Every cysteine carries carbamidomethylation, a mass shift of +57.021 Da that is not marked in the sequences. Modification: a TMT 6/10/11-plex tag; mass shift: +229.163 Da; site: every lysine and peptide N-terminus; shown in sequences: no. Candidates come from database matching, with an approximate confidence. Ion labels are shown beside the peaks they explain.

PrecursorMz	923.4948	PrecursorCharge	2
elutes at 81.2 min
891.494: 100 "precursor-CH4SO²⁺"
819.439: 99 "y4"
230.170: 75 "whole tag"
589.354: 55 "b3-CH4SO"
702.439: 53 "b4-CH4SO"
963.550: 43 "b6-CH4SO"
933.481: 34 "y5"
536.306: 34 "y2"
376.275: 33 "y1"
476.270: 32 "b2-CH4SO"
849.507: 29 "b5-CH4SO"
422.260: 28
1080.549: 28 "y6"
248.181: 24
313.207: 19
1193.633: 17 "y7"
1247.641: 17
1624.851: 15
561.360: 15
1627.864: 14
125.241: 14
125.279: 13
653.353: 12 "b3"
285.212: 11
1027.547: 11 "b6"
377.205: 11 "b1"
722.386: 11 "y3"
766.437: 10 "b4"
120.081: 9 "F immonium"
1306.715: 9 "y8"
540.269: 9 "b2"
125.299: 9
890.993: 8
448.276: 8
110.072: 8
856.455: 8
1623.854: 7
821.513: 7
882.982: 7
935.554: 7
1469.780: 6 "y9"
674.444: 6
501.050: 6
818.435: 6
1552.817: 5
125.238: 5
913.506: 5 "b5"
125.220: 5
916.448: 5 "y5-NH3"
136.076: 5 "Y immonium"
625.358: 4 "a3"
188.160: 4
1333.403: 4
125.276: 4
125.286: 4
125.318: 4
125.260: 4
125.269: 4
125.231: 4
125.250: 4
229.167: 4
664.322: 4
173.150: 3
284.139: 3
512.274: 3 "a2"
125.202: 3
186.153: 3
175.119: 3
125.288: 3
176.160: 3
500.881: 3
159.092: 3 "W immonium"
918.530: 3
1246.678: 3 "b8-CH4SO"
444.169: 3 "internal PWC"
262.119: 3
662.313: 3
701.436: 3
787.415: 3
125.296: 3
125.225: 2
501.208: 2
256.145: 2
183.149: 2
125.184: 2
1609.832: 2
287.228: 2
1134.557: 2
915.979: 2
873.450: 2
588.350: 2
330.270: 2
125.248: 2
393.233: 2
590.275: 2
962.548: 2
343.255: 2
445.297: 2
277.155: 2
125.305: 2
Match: M(ox)YLLFNPWCK, probability 99%
Formula: C82[13C]8H134N16[15N]2O19S2; Monoisotopic mass: 1844.9723 Da; Backbone bonds with an ion: 9 of 9; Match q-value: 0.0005; Observed mass: 1844.975 Da; Order taken from the database: none

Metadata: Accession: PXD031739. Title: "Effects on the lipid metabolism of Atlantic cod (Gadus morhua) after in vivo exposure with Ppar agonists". This one is from Gadus morhua. Conditions of this sample: material: liver. The enzyme used for digestion was trypsin. Spectra were acquired by HCD fragmentation; the instrument was Q Exactive.